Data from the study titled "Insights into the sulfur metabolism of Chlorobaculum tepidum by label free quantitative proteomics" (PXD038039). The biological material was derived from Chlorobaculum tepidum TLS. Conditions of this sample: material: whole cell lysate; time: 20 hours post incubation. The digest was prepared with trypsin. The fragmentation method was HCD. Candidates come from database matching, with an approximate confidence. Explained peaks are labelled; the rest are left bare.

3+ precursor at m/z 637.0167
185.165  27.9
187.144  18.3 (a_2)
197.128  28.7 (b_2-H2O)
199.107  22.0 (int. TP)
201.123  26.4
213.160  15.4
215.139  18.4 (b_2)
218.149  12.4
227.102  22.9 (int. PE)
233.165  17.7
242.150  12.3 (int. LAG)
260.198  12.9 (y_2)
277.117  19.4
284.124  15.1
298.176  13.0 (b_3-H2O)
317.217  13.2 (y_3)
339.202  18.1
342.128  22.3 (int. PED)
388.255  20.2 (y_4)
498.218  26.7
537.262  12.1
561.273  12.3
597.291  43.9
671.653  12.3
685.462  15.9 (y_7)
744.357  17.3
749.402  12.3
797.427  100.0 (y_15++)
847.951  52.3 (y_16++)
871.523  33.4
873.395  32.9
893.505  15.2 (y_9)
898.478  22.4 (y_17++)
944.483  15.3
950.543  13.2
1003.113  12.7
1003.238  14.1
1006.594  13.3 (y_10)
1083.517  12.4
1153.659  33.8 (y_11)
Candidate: ITTPEDVFIGEAILAGLK and a sodium ion in place of a proton (+21.982 Da), position not fixed by the fragments
Estimated confidence: probable, 90%